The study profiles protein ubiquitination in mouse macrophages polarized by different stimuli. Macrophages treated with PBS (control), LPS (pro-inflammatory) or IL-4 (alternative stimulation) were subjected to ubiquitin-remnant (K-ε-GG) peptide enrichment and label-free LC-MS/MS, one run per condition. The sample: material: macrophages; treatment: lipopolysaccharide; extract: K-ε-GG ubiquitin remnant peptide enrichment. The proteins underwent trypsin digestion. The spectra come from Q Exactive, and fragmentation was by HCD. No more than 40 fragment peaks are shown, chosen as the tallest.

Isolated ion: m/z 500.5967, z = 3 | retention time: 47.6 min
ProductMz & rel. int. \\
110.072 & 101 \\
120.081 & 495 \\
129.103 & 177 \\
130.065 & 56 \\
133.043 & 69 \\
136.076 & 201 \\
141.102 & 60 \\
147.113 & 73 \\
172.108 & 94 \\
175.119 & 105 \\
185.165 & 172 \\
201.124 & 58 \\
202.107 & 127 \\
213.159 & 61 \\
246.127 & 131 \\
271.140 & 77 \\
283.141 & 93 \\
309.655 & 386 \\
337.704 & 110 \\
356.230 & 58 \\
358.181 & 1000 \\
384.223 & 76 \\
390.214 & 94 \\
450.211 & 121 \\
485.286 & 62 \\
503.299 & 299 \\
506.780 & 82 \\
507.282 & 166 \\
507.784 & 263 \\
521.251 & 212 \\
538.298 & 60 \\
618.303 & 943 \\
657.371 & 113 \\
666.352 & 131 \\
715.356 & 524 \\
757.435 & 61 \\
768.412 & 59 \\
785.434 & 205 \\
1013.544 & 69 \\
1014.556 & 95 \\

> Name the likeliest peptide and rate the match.
FK(gg)LPGQPPASMGR (0.99)

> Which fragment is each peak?
120.08: immonium F, 175.12: y1, 283.14: internal PGQ, 309.66: y6^2, 356.23: internal K(gg)L, 358.18: y7^2, 390.21: b2, 450.21: y4, 485.29: b3-H2O, 503.30: b3, 521.25: y5, 618.30: y6, 657.37: b5, 715.36: y7, 757.44: a6, 785.43: b6